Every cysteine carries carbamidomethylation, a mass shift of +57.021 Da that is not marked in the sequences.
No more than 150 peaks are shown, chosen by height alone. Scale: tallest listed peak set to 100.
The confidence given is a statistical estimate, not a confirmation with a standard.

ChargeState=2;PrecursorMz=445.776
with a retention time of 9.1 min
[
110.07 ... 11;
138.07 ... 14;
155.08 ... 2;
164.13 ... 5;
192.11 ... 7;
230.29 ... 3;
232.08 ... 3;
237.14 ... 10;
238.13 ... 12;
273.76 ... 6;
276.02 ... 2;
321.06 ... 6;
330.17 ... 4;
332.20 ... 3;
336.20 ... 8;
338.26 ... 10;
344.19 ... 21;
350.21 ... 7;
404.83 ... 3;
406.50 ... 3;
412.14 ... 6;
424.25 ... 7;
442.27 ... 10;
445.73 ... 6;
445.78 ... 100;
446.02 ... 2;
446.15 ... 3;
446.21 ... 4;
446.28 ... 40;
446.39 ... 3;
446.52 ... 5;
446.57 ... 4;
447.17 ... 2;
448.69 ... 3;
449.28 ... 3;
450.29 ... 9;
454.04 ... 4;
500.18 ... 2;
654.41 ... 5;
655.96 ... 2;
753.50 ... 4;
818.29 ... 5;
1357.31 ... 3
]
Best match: HVLVPPTK (confidence 0.95)
Molecular formula: C42H71N11O10
Theoretical neutral mass: 889.5385 Da
Intensity explained: 43%
Bonds covered: 4 of 7
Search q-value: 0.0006
Peak identities: 110.07: immonium H, 237.14: b2, 332.20: b3-H2O, 350.21: b3, 424.25: y4-H2O, 442.27: y4, 445.78: prec^2, 449.28: b4, 654.41: y6, 753.50: y7

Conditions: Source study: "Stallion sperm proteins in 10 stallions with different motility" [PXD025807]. The sample was sourced from Equus caballus. The sample: material: spermatozoa; method: reversed-phase UHPLC, positive ESI, Q-TOF, auto MS/MS, label-free. Protein digestion was performed with trypsin. Fragmentation technique: CID.